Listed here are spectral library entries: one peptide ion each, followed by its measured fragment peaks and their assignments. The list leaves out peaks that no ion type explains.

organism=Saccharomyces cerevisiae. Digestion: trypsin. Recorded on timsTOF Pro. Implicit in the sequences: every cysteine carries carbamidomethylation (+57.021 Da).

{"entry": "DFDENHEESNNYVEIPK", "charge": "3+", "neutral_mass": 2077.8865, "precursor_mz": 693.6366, "ions": [[235.1070, 316, "a(2)"], [244.1653, 323, "y(2)"], [263.1017, 94, "b(2)"], [316.1223, 23, "int SNN"], [357.2508, 98, "y(3)"], [374.7148, 31, "y(6) 2+"], [378.1284, 90, "b(3)"], [392.1787, 47, "int YVE"], [468.2792, 29, "y(4)-H2O"], [486.2900, 270, "y(4)"], [496.1770, 54, "int DENH"], [506.2222, 55, "int NYVE"], [585.3583, 648, "y(5)"], [739.2615, 41, "b(12)-NH3 2+"], [748.4220, 291, "y(6)"], [862.4651, 210, "y(7)"], [887.3159, 49, "b(7)"], [909.8651, 40, "b(15)-NH3 2+"], [976.5123, 59, "y(8)"], [998.3557, 27, "b(8)-H2O"], [1016.3560, 121, "b(8)"], [1085.3820, 54, "b(9)-H2O"], [1103.3866, 68, "b(9)"], [1199.4170, 143, "b(10)-H2O"], [1217.4358, 113, "b(10)"], [1331.4747, 279, "b(11)"], [1458.6768, 52, "y(12)"], [1466.5421, 93, "a(12)"], [1477.5144, 80, "b(12)-NH3"], [1494.5350, 169, "b(12)"], [1555.7021, 45, "y(13)-NH3"], [1572.7206, 93, "y(13)"], [1593.6060, 46, "b(13)"], [1683.7451, 113, "y(14)-H2O"], [1701.7650, 135, "y(14)"], [1799.7721, 474, "y(15)-NH3"], [1816.7969, 1000, "y(15)"], [1946.8427, 89, "y(16)-NH3"], [1963.8722, 59, "y(16)"], [2078.8928, 74, "prec"]]}
Posterior probability: 99%

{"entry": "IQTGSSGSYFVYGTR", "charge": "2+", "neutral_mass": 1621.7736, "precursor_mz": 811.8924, "ions": [[225.1217, 52, "b(2)-NH3"], [242.1499, 112, "b(2)"], [333.1851, 74, "y(3)"], [343.1957, 94, "b(3)"], [400.2196, 41, "b(4)"], [469.2435, 36, "b(5)-H2O"], [496.2475, 105, "y(4)"], [556.2676, 52, "b(6)-H2O"], [557.2489, 22, "b(6)-NH3"], [574.2870, 18, "b(6)"], [595.3162, 171, "y(5)"], [613.2928, 36, "b(7)-H2O"], [631.3032, 15, "b(7)"], [682.3117, 23, "y(13)-H2O 2+"], [682.8112, 35, "y(13)-NH3 2+"], [691.3212, 131, "y(13) 2+"], [742.3837, 72, "y(6)"], [905.4496, 52, "y(7)"], [992.4856, 22, "y(8)"], [1280.6052, 30, "y(12)"], [1381.6410, 21, "y(13)"], [1491.6886, 84, "y(14)-H2O"], [1509.6842, 142, "y(14)"], [1622.7800, 1000, "prec"]]}
Posterior probability: 99%

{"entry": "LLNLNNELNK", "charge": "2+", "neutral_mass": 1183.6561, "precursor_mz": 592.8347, "ions": [[199.1787, 86, "a(2)"], [261.1524, 112, "y(2)"], [341.2202, 356, "b(3)"], [342.1764, 75, "int NLN"], [374.2380, 92, "y(3)"], [437.2707, 142, "b(4)-NH3"], [470.7439, 76, "y(8)-H2O 2+"], [471.2151, 137, "int LNNE"], [527.2947, 150, "y(9)-H2O 2+"], [527.7869, 112, "y(9)-NH3 2+"], [551.3144, 74, "b(5)-NH3"], [584.3297, 72, "prec-NH3 2+"], [617.3167, 160, "y(5)"], [714.3375, 208, "y(6)-NH3"], [731.3644, 777, "y(6)"], [827.4189, 106, "y(7)-NH3"], [844.4492, 562, "y(7)"], [958.4930, 1000, "y(8)"], [1071.5651, 114, "y(9)"]]}
Posterior probability: 99%